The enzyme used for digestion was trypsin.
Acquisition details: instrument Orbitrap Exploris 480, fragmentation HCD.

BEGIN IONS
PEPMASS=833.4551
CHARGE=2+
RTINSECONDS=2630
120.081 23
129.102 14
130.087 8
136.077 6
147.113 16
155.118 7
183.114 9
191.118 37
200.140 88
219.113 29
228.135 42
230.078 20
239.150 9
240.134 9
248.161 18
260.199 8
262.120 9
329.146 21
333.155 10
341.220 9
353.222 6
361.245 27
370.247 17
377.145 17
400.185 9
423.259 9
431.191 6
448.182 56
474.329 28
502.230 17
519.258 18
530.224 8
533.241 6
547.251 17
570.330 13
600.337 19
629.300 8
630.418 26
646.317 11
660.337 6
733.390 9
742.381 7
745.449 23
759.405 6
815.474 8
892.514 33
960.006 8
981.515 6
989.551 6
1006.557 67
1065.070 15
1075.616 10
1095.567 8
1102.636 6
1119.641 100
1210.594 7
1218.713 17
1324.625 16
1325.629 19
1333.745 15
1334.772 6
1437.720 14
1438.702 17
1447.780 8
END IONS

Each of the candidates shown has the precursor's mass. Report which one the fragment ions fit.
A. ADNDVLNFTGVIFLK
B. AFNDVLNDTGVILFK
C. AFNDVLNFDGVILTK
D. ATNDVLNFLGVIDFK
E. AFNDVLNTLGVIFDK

Option C, AFNDVLNFDGVILTK.

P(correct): 0.90
Annotated peaks:
immonium F 120.081
y1-18 129.102
y1-17 130.087
y1 147.113
a2 191.118
int LN-28 200.140
b2 219.113
int LN 228.135
int ND 230.078
y2 248.161
int FN 262.120
int NDV 329.146
b3 333.155
y3 361.245
int FND 377.145
b4 448.182
y4 474.329
a5 519.258
b5-17 530.224
b5 547.251
y6 630.418
b6 660.337
y7 745.449
y8 892.514
y9 1006.557
y10 1119.641
y11 1218.713
y12 1333.745
y13 1447.780